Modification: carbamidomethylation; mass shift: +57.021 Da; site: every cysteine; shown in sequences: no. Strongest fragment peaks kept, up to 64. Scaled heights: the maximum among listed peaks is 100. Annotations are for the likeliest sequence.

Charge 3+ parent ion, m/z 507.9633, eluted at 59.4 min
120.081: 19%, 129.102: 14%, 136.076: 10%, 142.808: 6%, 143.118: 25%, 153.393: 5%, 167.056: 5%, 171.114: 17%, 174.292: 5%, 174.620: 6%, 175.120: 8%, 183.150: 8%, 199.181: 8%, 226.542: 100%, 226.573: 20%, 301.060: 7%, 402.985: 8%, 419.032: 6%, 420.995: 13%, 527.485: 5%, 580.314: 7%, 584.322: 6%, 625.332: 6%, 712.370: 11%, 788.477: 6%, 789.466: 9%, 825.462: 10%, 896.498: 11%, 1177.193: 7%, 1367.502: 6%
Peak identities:
a2: 143.118
b2: 171.114
y1: 175.120
y11++: 584.322
y6: 712.370
y7: 825.462
y8: 896.498
Best hit: AVLAASLAISHIEAR [high]
Mods: none | Formula: C67H116N20O20 | Bonds covered: 6 of 14 | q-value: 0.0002 | Protein match: Ferritin-like domain-containing protein (FOMPIDRAFT_129804, S8FYI6) | Position in protein: 104-118 | Residues the ladder does not order: A1-V2, L3-A4, A5-L7, S10-A14

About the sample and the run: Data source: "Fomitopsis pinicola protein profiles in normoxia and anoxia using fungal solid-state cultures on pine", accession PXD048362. Source organism: Fomitopsis pinicola. Peptides were produced with trypsin as the protease. Acquisition instrument: Orbitrap Exploris 480.